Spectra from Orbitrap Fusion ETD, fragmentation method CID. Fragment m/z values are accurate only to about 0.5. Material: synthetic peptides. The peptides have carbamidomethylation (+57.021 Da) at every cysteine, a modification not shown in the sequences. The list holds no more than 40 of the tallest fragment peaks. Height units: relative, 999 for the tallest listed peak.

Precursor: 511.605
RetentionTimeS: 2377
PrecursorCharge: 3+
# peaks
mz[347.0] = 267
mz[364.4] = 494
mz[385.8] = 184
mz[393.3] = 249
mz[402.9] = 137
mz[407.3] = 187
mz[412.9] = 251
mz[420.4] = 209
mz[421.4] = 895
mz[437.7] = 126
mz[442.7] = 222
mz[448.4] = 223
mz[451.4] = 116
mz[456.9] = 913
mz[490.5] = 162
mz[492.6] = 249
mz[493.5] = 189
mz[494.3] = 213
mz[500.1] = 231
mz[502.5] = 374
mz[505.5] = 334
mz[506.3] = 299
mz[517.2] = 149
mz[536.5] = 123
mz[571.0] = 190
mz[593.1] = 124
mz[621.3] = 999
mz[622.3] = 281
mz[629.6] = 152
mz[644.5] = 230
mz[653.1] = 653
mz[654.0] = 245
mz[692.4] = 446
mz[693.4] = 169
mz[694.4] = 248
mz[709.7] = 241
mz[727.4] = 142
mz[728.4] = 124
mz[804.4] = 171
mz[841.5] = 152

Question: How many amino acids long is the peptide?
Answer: 13 amino acid residues.

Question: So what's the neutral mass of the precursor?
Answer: The expression (m/z − 1.00728) × 3 evaluates to 1531.793 Da.

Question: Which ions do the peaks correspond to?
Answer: 621.3 [y5] | 692.4 [y6 +A] | 347.0 [y6^2] | 653.1 [y11^2] | 841.5 [b7] | 456.9 [b8^2 +A] | 421.4 [y3 or b7^2] | 622.3 [y5 M+1] | 693.4 [y6 M+1]

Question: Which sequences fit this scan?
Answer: NICRSPIAEAVFR
Confidence: very strong

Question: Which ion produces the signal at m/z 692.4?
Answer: The ion y6 accounts for m/z 692.4: the last 6 residues (AEAVFR), charge 1+.

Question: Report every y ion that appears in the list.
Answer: y5, y6 and y11.